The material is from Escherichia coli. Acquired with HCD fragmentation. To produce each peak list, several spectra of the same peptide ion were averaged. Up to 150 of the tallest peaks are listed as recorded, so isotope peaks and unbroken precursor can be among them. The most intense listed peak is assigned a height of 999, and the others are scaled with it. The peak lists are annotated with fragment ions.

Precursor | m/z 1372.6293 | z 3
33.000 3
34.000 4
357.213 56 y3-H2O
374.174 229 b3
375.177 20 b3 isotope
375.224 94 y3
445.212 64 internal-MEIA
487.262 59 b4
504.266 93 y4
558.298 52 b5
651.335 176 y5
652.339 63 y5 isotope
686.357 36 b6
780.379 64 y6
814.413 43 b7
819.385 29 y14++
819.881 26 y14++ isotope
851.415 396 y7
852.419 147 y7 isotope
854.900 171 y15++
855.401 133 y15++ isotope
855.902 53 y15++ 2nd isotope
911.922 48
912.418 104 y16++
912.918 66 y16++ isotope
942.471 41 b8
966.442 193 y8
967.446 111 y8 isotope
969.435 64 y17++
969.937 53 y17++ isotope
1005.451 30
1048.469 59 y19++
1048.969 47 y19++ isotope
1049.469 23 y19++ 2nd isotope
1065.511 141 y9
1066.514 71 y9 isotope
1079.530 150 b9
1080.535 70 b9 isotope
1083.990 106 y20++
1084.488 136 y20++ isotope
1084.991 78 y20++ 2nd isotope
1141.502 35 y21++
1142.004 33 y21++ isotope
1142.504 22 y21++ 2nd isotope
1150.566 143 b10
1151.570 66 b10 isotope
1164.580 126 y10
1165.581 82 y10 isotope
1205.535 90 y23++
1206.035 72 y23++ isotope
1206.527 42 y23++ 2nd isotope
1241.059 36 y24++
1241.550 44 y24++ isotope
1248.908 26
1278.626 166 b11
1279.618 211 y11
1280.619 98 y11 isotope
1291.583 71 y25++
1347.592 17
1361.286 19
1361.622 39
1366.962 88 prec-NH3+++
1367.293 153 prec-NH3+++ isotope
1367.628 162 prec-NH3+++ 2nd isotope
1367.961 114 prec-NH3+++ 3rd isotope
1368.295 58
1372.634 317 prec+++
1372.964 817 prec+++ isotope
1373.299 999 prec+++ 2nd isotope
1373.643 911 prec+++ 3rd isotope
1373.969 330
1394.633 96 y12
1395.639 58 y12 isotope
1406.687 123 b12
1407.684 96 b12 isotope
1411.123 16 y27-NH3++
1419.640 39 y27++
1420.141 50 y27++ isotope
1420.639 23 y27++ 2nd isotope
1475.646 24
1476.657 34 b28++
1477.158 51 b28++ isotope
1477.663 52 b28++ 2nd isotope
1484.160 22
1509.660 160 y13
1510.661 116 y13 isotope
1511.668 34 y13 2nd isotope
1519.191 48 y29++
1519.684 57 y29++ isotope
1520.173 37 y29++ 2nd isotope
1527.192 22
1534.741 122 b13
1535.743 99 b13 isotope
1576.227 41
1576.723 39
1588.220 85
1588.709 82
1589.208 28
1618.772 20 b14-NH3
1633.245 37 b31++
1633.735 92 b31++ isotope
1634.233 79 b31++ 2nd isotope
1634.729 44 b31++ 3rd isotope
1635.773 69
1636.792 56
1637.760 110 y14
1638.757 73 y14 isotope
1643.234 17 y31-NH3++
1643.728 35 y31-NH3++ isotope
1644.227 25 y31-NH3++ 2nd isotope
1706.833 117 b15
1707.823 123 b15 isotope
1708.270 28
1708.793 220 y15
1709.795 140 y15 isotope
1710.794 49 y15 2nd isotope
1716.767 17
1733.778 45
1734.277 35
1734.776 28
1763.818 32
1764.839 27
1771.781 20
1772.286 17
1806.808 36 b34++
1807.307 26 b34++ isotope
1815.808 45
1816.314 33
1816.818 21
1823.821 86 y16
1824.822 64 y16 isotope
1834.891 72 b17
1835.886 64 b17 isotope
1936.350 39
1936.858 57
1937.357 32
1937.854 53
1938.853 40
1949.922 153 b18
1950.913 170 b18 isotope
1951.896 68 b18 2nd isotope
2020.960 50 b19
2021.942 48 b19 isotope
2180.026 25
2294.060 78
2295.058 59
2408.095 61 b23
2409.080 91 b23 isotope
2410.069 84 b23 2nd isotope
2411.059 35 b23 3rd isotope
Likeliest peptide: LMEIAQQQHAQQQTAGADASANN[Deamidated]AKDDDVVDAEFEEVK
Estimated confidence: 0.80
Alternative assignments: LMEIAQQQHAQQQTAGADASAN[Deamidated]NAKDDDVVDAEFEEVK, probability 0.15